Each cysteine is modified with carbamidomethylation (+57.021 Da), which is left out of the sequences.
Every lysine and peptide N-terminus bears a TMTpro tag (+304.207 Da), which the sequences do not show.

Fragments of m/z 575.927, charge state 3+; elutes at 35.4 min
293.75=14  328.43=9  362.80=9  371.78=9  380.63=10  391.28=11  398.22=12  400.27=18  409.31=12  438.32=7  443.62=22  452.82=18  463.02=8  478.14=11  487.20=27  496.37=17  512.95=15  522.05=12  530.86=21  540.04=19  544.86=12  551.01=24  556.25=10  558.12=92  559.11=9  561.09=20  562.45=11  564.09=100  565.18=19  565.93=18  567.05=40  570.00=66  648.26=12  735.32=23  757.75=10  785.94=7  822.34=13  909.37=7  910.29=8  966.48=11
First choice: HGSSSGSSSSYGQHG
Conf.: very high
Other possibilities: n/a
Monoisotopic mass: 1724.7675 Da | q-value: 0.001 | Taxon: Homo sapiens | Observed mass: 1724.759 Da | Residues the ladder does not order: H1-S3, S10-Y11, G12-G15
Labelled peaks: 293.75 [b_3 2+], 380.63 [b_5 2+], 398.22 [y_4], 409.31 [b_6 2+], 452.82 [b_7 2+], 487.20 [b_8-H2O 2+], 496.37 [b_8 2+], 530.86 [b_9-H2O 2+], 540.04 [b_9 2+], 570.00 [p-H2O 3+], 648.26 [y_6], 735.32 [y_7], 822.34 [y_8], 909.37 [y_9], 966.48 [y_10]

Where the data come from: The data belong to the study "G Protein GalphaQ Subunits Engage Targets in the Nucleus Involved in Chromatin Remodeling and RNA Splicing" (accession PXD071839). The sample under study is from Homo sapiens. Recorded for this sample: strain: HEK293A; material: cells; extract: streptavidin pulldown of biotinylated proteins; multiplexed conditions: Galphaq(Q209L)-TurboID, Galphaq(wild type)-TurboID, TurboID-CaaX control. Enzymatic digestion was performed using trypsin. Instrument and fragmentation method: Orbitrap Fusion, CID. Fragment tolerance: 0.5 m/z.